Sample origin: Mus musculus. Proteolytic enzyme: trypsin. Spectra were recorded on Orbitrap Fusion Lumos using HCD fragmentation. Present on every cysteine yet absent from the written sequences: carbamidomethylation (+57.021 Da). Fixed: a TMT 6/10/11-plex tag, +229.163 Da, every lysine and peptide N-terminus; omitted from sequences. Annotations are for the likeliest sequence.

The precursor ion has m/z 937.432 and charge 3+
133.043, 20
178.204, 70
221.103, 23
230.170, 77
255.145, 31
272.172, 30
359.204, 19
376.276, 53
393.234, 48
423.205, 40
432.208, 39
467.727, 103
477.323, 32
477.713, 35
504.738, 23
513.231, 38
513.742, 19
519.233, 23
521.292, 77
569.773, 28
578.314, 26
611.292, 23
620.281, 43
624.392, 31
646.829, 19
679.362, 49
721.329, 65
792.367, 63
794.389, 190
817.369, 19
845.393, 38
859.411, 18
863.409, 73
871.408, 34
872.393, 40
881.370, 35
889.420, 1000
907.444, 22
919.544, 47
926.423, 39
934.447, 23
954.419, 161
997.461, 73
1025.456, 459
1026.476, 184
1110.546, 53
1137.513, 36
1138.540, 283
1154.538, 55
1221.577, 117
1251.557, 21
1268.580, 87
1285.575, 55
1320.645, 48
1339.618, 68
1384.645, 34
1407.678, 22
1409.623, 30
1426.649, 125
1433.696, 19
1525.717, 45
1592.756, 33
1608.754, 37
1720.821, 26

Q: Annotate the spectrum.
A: y2 +PR = 272.172 | y3 +S = 359.204 | y4 +C = 519.233 | y5 +T = 620.281 | y6 +T = 721.329 | y7 +A = 792.367 | y8 +P = 889.420 | y9 +H = 1026.476 | y9²⁺ = 513.742 | y10 +Q = 1154.538 | y11 +N = 1268.580 | y12 +A = 1339.618 | y13 +S = 1426.649 | y14 +V = 1525.717 | b1 +Y = 393.234 | b2 +Q = 521.292 | b3 +G = 578.314 | b4 +T = 679.362 | b5 +D = 794.389 | b6 +C = 954.419 | b7 +A = 1025.456 | b8 +L = 1138.540 | b9 +M(+15.99) = 1285.575 | b10 +V = 1384.645 | y2-NH3 = 255.145 | y8-H2O = 871.408 | y8-NH3 = 872.393 | y9-H2O²⁺ = 504.738 | y10-NH3 = 1137.513 | y11-NH3 = 1251.557 | y13-NH3 = 1409.623 | y15-CH4SO = 1608.754 | b9-CH4SO = 1221.577 | b10-CH4SO = 1320.645 | b11-CH4SO = 1407.678 | b13-CH4SO = 1592.756 | b14-CH4SO = 1720.821 | a6 = 926.423 | a7 = 997.461 | a8 = 1110.546 | imm C(cam) = 133.043 | cleaved tag = 230.170

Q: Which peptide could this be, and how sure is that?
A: YQGTDCALM(+15.99)VSANQHPATTCSPR, confident

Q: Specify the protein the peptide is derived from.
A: 5-oxoprolinase (Oplah, Q8K010), residues 582 to 604.

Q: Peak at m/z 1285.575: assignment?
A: The ion observed at m/z 1285.575 is b9. It represents the first 9 residues (YQGTDCALM), charge 1+.